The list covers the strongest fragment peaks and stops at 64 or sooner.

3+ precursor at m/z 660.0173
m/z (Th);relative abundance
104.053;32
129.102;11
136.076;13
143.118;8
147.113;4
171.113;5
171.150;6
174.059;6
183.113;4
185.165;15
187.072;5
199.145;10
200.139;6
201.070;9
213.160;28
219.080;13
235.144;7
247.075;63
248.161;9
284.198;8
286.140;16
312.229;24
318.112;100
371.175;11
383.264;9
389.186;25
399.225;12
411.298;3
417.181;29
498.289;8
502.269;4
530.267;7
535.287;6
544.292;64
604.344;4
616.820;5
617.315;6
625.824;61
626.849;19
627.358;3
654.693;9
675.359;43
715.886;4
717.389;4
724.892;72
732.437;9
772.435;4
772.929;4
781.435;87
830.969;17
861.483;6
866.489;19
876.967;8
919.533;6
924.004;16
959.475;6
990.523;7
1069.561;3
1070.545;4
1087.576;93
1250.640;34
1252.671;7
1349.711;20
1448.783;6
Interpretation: MDAVIVVYPEEKRAETK - 0.99
Elemental formula: C87H144N22O28S | Error: +3.0 ppm | Explained intensity: 90% | Backbone bonds with an ion: 14 of 16 | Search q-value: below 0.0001 | Species: Methanococcus maripaludis | Residues whose order the peaks leave open: R13-E15
Matched peaks:
m/z 104.053: imm. M
m/z 129.102: y1-H2O
m/z 136.076: imm. Y
m/z 143.118: internal-AV-CO
m/z 147.113: y1
m/z 171.113: internal-AV
m/z 171.150: internal-VV-CO
m/z 185.165: internal-VI-CO
m/z 187.072: internal-DA
m/z 199.145: internal-VV
m/z 213.160: internal-VI
m/z 219.080: a2
m/z 247.075: b2
m/z 248.161: y2
m/z 284.198: internal-AVI
m/z 286.140: internal-DAV
m/z 312.229: internal-VIV
m/z 318.112: b3
m/z 383.264: internal-AVIV
m/z 389.186: a4
m/z 399.225: internal-DAVI
m/z 411.298: internal-VIVV
m/z 417.181: b4
m/z 502.269: a5
m/z 530.267: b5
m/z 535.287: y9-H2O++
m/z 544.292: y9++
m/z 604.344: y5
m/z 616.820: y10-H2O++
m/z 617.315: y10-NH3++
m/z 625.824: y10++
m/z 675.359: y11++
m/z 715.886: y12-H2O++
m/z 724.892: y12++
m/z 732.437: y6
m/z 772.435: y13-H2O++
m/z 781.435: y13++
m/z 830.969: y14++
m/z 861.483: y7
m/z 866.489: y15++
m/z 924.004: y16++
m/z 990.523: y8
m/z 1069.561: y9-H2O
m/z 1070.545: y9-NH3
m/z 1087.576: y9
m/z 1250.640: y10
m/z 1349.711: y11
m/z 1448.783: y12

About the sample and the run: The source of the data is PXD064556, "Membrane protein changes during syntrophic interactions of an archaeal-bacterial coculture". The study's record names Nitratidesulfovibrio vulgaris str. Hildenborough and Methanococcus maripaludis S2. Experimental condition: treatment: monoculture; material: whole cells; medium: CCMA medium, anaerobic, 37 °C; time: stationary phase. The digesting enzyme was trypsin. Instrument and fragmentation method: Orbitrap Exploris 480, HCD.